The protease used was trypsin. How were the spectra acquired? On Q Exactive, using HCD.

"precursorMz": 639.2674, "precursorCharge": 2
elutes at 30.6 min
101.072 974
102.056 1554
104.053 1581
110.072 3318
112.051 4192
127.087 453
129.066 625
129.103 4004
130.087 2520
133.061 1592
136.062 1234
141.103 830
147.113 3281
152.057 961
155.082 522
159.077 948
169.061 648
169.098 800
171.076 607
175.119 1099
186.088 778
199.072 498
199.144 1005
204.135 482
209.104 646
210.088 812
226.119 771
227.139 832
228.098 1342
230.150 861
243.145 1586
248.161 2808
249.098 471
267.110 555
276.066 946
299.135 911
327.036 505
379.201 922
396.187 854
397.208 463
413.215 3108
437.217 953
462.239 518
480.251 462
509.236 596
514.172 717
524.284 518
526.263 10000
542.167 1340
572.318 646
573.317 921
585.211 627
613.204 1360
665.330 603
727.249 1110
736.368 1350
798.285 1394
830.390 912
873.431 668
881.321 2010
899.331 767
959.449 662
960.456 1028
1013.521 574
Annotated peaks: {"147.113": "y1 +K", "248.161": "y2 +T", "379.201": "y3 +M", "480.251": "y4 +T", "665.330": "y6 +NA", "736.368": "y7 +A", "873.431": "y8 +H", "437.217": "y8^2", "276.066": "b2 +DC(+57.02)", "542.167": "b4 +EH", "613.204": "b5 +A", "727.249": "b6 +N", "798.285": "b7 +A", "899.331": "b8 +T", "129.103": "y1-18", "130.087": "y1-17", "230.150": "y2-18", "462.239": "y4-18", "881.321": "b8-18", "514.172": "a4", "585.211": "a5", "102.056": "imm E", "104.053": "imm M", "110.072": "imm H"}
Proposed peptide: DC(+57.02)EHANATMTK (0.99)
Chemical formula: C49H80N16O20S2 | Bond coverage: 9 of 10 | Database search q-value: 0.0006 | Precursor neutral mass: 1276.520 Da | Order taken from the database: D1-C2